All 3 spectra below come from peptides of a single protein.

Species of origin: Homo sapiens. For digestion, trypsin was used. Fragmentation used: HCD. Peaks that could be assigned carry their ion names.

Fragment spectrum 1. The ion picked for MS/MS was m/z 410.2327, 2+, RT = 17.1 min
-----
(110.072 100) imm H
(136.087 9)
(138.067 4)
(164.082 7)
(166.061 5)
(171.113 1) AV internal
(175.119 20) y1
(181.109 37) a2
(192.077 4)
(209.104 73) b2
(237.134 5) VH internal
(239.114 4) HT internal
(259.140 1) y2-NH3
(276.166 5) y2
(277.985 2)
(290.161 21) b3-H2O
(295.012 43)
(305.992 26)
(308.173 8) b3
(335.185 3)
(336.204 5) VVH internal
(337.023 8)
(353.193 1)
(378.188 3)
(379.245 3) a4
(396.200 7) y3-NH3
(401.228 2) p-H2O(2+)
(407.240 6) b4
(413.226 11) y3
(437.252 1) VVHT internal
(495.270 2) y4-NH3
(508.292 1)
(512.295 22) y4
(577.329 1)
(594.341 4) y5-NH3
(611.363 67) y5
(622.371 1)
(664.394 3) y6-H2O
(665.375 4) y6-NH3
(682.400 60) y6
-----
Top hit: HAVVHTR, probability 99%

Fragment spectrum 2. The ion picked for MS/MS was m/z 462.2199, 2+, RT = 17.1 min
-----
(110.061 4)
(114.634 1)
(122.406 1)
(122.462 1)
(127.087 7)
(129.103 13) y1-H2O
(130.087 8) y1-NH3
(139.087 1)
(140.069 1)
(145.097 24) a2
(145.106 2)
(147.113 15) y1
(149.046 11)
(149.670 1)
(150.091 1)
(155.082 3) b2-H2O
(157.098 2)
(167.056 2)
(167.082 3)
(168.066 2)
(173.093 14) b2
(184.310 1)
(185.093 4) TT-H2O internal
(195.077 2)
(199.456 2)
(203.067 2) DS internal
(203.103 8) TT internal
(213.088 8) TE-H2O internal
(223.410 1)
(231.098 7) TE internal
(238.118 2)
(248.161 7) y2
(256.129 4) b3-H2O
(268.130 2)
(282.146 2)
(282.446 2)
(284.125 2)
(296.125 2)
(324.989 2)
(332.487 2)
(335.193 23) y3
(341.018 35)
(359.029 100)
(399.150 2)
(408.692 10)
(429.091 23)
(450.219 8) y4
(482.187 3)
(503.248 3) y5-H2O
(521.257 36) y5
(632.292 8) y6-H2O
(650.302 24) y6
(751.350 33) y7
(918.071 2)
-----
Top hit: ATTEADSTK, probability 99%

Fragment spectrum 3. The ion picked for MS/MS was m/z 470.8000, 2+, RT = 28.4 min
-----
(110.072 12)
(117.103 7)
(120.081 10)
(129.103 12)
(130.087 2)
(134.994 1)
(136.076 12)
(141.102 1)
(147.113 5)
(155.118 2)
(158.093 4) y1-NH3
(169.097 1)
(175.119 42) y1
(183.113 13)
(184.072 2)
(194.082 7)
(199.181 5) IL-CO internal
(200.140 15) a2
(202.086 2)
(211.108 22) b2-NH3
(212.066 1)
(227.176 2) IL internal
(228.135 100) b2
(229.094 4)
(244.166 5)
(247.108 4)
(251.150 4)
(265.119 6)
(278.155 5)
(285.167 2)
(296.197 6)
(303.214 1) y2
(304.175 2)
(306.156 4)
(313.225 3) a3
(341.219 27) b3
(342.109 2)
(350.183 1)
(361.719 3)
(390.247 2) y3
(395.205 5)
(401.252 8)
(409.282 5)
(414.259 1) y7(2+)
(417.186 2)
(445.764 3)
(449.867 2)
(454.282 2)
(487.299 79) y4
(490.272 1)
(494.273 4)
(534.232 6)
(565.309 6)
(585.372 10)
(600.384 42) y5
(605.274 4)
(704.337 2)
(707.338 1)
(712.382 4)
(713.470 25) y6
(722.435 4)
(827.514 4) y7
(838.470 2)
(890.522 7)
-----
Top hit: LNILPSKR, probability 99%

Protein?
Zinc finger and BTB domain-containing protein 18 (ZBTB18, Q99592).

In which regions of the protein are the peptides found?
ATTEADSTK (121-129), LNILPSKR (167-174), HAVVHTR (456-462).

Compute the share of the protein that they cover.
Covered: 24 of 522 residues = 5%.